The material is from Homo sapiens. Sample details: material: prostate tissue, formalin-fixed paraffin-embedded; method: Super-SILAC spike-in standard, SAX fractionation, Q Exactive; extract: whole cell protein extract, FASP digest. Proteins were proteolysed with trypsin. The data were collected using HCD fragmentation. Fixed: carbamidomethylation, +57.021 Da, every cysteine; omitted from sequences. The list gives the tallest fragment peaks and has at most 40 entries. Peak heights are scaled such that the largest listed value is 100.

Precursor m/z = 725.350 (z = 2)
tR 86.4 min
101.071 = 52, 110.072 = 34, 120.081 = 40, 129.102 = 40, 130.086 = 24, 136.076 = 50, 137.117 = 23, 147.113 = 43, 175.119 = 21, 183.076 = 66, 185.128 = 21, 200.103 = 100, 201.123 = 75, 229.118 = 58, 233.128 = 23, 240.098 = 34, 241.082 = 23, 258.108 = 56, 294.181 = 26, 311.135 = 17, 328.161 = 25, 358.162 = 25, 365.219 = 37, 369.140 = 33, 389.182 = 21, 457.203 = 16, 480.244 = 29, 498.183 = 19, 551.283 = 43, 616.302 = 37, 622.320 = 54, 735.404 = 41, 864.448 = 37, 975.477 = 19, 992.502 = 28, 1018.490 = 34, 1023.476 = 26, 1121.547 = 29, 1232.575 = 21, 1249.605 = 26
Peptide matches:
- AQQEQELAADAFK via the M+1 peak, 0.90
Mods: none
Elemental formula: C62H97N17O23
Cleavages seen: 11 of 12
Source protein: Glucosidase 2 subunit beta (PRKCSH, P14314)
Position in protein: 207-219
Order not shown by the fragments: A1-Q2
Fragment ions:
147.113,y1
294.181,y2
365.219,y3
480.244,y4
551.283,y5
622.320,y6
735.404,y7
864.448,y8
992.502,y9
1121.547,y10
1249.605,y11
200.103,b2
328.161,b3
457.203,b4
129.102,y1-H2O
130.086,y1-NH3
975.477,y9-NH3
1232.575,y11-NH3
616.302,y11-H2O(2+)
183.076,b2-NH3
311.135,b3-NH3
185.128,int(LA)
240.098,int(QE-H2O)
258.108,int(QE)
101.071,Q immonium
120.081,F immonium